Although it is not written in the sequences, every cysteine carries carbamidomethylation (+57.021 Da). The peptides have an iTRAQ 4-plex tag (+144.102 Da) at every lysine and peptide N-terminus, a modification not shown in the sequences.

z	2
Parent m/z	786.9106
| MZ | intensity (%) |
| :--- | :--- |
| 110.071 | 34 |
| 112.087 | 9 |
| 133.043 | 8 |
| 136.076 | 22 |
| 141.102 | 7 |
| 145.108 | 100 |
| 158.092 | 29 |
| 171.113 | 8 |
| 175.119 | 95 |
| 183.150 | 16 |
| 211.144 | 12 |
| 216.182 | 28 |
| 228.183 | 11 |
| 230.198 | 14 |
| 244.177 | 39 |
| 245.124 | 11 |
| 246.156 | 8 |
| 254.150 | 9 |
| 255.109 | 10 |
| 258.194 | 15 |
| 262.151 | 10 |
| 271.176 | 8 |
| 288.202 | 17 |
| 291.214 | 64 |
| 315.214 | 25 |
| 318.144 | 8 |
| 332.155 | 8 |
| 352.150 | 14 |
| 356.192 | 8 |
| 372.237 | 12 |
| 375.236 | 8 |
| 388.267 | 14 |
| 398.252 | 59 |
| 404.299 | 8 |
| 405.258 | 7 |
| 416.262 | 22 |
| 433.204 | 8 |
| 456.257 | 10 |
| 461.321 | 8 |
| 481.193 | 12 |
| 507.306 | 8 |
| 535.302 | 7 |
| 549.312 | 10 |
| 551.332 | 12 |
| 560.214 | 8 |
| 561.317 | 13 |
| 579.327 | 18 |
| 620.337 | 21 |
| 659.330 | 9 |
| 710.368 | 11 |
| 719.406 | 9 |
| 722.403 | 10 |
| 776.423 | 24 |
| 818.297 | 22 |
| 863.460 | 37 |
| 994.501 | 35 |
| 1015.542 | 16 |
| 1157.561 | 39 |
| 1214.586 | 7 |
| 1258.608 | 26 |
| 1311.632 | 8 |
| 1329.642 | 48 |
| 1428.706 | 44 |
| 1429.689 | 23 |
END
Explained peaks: {"y1 +R": 175.119, "y2 +S": 262.151, "y6": 620.337, "y7 +V": 719.406, "y8 +G": 776.423, "y9 +S": 863.460, "y10 +M": 994.501, "y11 +Y": 1157.561, "y12 +T": 1258.608, "y13 +A": 1329.642, "b1 +V": 244.177, "b2 +A": 315.214, "b3 +T": 416.262, "b4 +Y": 579.327, "b5 +M": 710.368, "y1-NH3": 158.092, "y2-NH3": 245.124, "y3-NH3": 332.155, "y4-NH3": 433.204, "y13-H2O": 1311.632, "b3-H2O": 398.252, "b4-H2O": 561.317, "a1": 216.182, "a3": 388.267, "a4": 551.332, "internal-GL": 171.113, "imm. R-NH3": 112.087, "imm. Y": 136.076, "cleaved tag": 145.108}
ID: VATYMSGVGLTSSR
Estimated probability: 99%
Modified residues: only the fixed ones
Calculated mass: 1571.8099 Da
Error: -2.1 ppm
Intensity explained: 61%
Protein match: Uridine diphosphate glucose pyrophosphatase NUDT14 (Nudt14, Q9D142)
Position in protein: 139-152
Measured neutral mass: 1571.807 Da
Residues whose order the peaks leave open: G9-S12

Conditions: Biological source: Mus musculus. The sample: material: sperm; itraq mix: Cmtm4 knockout and wild type. Enzymatic digestion was performed using trypsin. The peptides were measured on Q Exactive.